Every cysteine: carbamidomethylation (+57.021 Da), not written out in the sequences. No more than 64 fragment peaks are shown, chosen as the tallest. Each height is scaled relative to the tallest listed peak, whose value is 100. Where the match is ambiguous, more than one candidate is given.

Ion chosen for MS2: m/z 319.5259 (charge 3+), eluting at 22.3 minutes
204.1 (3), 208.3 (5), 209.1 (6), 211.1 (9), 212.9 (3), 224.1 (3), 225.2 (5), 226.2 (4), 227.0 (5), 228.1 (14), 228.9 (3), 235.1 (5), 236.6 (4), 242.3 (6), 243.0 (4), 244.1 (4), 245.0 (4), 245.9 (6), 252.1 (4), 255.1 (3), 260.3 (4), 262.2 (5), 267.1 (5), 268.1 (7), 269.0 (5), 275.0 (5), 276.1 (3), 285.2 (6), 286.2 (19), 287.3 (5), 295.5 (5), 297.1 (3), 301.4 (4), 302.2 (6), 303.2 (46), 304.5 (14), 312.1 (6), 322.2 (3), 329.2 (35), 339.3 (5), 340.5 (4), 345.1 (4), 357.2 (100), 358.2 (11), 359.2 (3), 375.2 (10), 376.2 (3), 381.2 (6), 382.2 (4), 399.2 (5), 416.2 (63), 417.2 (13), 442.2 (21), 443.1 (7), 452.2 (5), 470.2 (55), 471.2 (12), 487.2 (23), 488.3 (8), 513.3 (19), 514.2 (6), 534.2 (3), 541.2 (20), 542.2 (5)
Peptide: RAELALQR
Conf.: 0.99
PTMs: none; Elemental formula: C40H73N15O12; Monoisotopic mass: 955.5563 Da; Intensity explained: 62%; Protein match: ATP synthase epsilon chain (atpC, P37812); Residues: 115-122; Taxon: Bacillus subtilis; Neutral mass: 955.556 Da
Peak labels: b2-NH3 = 211.1, b2 = 228.1, y2-NH3 = 286.2, y2 = 303.2, a3 = 329.2, b3 = 357.2, b3 iso1 = 358.2, y3 = 416.2, y3 iso1 = 417.2, b4 = 470.2, b4 iso1 = 471.2, y4 = 487.2, y4 iso1 = 488.3, b5 = 541.2, b5 iso1 = 542.2

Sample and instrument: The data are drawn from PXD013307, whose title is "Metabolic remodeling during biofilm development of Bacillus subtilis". The sample originates from Bacillus subtilis subsp. subtilis NCIB 3610 = ATCC 6051 = DSM 10. Recorded for this sample: strain: NCIB 3610; material: pellicle biofilm cells; time: 28 h. The protease here was trypsin. Fragment ions were generated by HCD. Fragment tolerance: 0.5 m/z.